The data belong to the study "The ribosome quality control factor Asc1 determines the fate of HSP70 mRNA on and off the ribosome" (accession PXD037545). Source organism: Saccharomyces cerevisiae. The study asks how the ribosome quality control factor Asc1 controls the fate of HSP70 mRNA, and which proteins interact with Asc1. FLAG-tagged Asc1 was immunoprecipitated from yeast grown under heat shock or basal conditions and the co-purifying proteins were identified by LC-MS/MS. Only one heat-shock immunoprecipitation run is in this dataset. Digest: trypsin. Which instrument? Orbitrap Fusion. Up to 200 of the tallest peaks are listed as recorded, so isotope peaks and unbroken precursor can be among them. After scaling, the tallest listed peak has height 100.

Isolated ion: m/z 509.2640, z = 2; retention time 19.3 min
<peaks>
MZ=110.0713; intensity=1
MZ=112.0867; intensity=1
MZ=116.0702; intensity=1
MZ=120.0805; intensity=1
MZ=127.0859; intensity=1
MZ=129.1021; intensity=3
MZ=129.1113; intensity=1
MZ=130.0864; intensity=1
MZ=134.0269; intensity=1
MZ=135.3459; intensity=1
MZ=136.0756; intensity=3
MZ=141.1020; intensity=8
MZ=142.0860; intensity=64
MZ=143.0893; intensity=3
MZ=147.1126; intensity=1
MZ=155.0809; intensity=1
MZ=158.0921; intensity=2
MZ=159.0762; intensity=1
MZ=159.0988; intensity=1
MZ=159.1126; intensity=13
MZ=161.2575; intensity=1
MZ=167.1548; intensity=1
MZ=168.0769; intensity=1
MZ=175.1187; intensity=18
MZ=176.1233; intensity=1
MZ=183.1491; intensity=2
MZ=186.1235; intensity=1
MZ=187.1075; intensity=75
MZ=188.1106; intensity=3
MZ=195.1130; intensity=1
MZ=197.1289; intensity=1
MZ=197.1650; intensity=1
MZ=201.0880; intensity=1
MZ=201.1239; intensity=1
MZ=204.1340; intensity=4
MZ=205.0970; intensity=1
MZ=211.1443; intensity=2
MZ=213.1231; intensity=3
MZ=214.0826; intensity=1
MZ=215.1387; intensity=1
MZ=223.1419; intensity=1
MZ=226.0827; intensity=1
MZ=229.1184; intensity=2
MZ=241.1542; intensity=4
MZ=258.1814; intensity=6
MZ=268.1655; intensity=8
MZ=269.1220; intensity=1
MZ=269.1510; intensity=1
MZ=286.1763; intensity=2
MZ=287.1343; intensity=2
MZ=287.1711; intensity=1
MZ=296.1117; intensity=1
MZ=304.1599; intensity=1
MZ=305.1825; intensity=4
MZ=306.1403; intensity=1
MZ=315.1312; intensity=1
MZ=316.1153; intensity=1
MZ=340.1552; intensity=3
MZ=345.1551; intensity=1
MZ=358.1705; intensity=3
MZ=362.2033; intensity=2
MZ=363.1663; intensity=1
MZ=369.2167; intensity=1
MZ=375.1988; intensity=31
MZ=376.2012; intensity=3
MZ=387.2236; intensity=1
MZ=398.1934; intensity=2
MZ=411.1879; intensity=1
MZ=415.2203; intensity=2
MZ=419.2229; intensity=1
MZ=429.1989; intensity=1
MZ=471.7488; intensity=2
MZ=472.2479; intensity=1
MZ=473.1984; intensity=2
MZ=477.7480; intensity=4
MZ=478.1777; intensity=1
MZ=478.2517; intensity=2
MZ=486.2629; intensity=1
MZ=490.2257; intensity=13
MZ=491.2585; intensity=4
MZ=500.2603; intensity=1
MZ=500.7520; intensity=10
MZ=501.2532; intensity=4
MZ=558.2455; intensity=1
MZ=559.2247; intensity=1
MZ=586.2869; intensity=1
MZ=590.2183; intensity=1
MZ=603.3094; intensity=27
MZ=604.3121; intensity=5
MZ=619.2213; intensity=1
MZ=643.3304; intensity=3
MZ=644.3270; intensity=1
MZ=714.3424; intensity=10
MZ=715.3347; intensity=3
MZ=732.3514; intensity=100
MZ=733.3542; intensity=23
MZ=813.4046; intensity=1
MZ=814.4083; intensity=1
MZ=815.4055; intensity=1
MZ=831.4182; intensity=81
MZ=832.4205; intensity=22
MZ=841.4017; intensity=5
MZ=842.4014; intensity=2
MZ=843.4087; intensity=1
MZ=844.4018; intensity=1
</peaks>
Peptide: K[Carboxymethyl]VELDAER - 75%
Observed mass: 1016.513 Da
Peak assignments: 112.0867 [imm. R-NH3] | 158.0921 [y1-NH3] | 159.1126 [a1] | 175.1187 [y1] | 176.1233 [y1 iso1] | 201.0880 [int. AE] | 201.1239 [int. VE-CO] | 229.1184 [int. VE] | 258.1814 [a2] | 268.1655 [b2-H2O] | 269.1510 [b2-NH3] | 286.1763 [b2] | 287.1343 [y2-NH3] | 304.1599 [y2] | 316.1153 [int. DAE] | 358.1705 [y3-NH3] | 375.1988 [y3] | 376.2012 [y3 iso1] | 387.2236 [a3] | 398.1934 [b3-NH3] | 415.2203 [b3] | 429.1989 [int. ELDA] | 473.1984 [y4-NH3] | 490.2257 [y4] | 500.2603 [precursor-H2O++] | 500.7520 [precursor-NH3++] | 501.2532 [precursor-NH3++ iso1] | 586.2869 [y5-NH3] | 603.3094 [y5] | 604.3121 [y5 iso1] | 643.3304 [b5] | 714.3424 [y6-H2O] | 732.3514 [y6] | 733.3542 [y6 iso1] | 813.4046 [y7-H2O] | 814.4083 [y7-H2O iso1] | 831.4182 [y7] | 832.4205 [y7 iso1]